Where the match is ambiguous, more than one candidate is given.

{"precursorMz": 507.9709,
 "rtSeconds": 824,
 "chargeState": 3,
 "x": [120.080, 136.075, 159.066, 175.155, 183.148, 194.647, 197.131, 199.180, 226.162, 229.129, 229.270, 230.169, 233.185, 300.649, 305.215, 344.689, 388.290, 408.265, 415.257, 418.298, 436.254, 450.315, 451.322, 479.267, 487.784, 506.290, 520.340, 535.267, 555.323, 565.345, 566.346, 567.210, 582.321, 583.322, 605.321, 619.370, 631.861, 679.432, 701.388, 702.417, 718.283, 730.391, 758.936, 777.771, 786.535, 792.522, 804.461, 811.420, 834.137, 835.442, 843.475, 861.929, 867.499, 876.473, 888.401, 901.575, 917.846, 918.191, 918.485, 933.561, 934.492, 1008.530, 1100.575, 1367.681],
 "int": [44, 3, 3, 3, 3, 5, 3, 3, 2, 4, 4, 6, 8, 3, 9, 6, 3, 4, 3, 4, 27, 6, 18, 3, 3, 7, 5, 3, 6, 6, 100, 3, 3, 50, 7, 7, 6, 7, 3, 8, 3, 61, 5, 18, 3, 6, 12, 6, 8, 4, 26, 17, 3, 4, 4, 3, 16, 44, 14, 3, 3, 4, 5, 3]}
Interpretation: [+304.2071]-MFFLIDK[+304.2071]
Confidence: probable, 95%
Theoretical neutral mass: 1520.8922 Da
Intensity explained: 52%
Bonds covered: 6 of 6
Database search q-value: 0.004
Source protein: Interferon-induced GTP-binding protein Mx1 (MX1, P20591)
Species: Homo sapiens
Measured neutral mass: 1520.891 Da
Residues whose order the peaks leave open: none
Interpreted peaks:
120.080	imm. F
226.162	y1++
305.215	intact tag
436.254	b1
451.322	y1
555.323	a2
566.346	y2
583.322	b2
679.432	y3
730.391	b3
843.475	b4

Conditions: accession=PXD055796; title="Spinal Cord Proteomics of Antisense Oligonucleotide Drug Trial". Material from Homo sapiens was analysed. Experimental condition: run type: fraction series; material: spinal cord tissue; extract: high-pH reversed-phase peptide fraction; fraction: 43. The protease used was trypsin. The measurements used Orbitrap Astral as the mass spectrometer and HCD for fragmentation.